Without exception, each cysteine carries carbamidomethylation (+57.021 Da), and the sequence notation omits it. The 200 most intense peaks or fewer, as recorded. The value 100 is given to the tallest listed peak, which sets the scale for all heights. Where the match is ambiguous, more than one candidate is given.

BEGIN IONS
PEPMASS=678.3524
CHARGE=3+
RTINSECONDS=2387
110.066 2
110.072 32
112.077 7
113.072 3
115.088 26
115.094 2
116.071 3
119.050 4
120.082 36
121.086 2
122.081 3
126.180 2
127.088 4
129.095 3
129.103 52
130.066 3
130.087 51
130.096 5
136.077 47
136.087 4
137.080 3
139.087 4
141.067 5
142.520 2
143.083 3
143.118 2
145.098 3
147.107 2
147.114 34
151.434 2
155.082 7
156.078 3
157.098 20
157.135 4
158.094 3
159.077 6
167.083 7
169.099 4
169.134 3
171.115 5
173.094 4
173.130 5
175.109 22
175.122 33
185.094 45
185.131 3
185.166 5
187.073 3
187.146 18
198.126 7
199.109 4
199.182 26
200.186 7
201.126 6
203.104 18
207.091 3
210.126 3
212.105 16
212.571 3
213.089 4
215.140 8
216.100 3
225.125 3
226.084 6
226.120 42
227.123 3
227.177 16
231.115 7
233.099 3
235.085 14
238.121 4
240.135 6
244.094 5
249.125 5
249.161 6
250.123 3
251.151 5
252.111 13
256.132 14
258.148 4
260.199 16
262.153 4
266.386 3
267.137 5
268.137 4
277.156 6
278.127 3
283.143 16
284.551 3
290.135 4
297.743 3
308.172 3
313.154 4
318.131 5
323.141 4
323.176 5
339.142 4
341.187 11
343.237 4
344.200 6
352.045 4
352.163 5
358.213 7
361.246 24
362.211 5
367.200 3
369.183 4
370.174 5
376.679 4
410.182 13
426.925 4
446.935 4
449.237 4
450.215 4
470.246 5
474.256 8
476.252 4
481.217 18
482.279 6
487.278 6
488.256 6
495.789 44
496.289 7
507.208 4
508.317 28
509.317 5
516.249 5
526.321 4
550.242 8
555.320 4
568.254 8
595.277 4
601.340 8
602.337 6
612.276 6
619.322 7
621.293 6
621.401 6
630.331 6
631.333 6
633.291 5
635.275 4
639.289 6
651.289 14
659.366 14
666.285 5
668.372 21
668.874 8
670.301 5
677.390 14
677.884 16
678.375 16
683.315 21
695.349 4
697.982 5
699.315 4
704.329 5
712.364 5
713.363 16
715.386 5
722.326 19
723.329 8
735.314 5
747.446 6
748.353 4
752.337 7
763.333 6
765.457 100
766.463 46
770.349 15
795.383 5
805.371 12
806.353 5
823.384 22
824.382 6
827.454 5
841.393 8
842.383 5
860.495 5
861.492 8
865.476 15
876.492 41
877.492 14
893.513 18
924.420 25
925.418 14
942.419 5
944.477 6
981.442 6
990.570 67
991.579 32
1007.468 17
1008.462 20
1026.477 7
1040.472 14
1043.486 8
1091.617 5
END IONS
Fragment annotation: 765.457 = y7; 990.570 = y9; 129.103 = y1-H2O; 130.087 = y1-NH3; 766.463 = y7 iso1; 185.094 = b2-H2O; 495.789 = y9 2+; 226.120 = int. PQ; 876.492 = y8-NH3; 120.082 = imm(F); 147.114 = y1; 991.579 = y9 iso1; 110.072 = imm(H); 508.317 = y4; 924.420 = b10-H2O; 361.246 = y3; 823.384 = b9-H2O; 175.109 = a2; 683.315 = b7; 893.513 = y8; 187.146 = int. TL-CO; 203.104 = b2; 260.199 = y2; 283.143 = int. PQG; 770.349 = b8; 925.418 = b10-H2O iso1; 877.492 = y8-NH3 iso1; 256.132 = b3-H2O; 252.111 = int. NH; 410.182 = int. ASNH; 841.393 = b9; 1043.486 = b11; 215.140 = int. TL; 198.126 = int. PQ-CO; 155.082 = int. TA-H2O; 231.115 = int. FT-H2O; 496.289 = y9 2+ iso1; 752.337 = b8-H2O; 747.446 = y7-H2O; 621.401 = y5; 344.200 = int. LFT-H2O; 240.135 = int. GSL-H2O; 487.278 = y9-NH3 2+; 159.077 = int. AS; 612.276 = b6; 824.382 = b9-H2O iso1; 630.331 = int. PQGSLF; 201.126 = int. SL; 171.115 = int. TP-CO; 141.067 = int. AS-H2O; 1091.617 = y10; 370.174 = int. PQGS; 362.211 = int. LFT; 249.125 = int. FT; 173.130 = int. SL-CO; 509.317 = y4 iso1; 666.285 = b7-NH3; 173.094 = int. TA; 343.237 = y3-H2O; 199.109 = int. TP; 339.142 = int. SNH; 258.148 = int. GSL; 227.123 = int. PQ iso1; 145.098 = int. TA-CO; 121.086 = imm(F) iso1
Best match: TTASNHASATTPQGSLFTLK
How sure: very high
Formula: C87H141N25O31 | Calculated mass: 2032.0225 Da | Intensity explained: 55% | Bond coverage: 14 of 19 | Protein match: Leucine-rich repeat transmembrane protein FLRT1 (FLRT1, Q9NZU1) | Location: 394-413 | Taxon: Homo sapiens | Residues whose order the peaks leave open: A3-H6, G14-S15

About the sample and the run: The sample originates from Homo sapiens. The protease here was trypsin. Precursors were fragmented using HCD.